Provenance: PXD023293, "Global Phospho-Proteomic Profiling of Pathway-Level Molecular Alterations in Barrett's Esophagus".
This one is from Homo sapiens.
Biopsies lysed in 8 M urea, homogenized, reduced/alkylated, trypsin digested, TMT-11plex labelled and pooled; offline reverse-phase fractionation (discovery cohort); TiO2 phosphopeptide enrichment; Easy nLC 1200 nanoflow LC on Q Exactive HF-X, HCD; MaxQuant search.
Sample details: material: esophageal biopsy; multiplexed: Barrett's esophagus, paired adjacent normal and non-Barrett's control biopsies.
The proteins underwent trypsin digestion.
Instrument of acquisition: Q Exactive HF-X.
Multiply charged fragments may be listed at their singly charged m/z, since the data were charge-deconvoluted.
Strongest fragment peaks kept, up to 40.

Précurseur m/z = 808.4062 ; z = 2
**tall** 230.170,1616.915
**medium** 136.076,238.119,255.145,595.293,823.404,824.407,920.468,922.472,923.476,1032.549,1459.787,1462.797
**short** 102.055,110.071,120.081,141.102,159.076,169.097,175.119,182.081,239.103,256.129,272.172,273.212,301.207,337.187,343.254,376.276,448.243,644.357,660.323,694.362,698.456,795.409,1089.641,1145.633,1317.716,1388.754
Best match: [TMT6plex]-YSDVEVPASVTGY, almost certain, 99%
PTMs: a TMT 6/10/11-plex tag on the N-terminus
Chemical formula: C70[13C]4H111N14[15N]O25
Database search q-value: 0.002
Organism: Homo sapiens
Peak assignments:
- 182.08: y1
- 239.10: y2
- 595.29: b3
- 694.36: b4
- 823.40: b5
- 922.47: b6
- 795.41: a5
- 102.06: imm E
- 136.08: imm Y
- 230.17: cleaved tag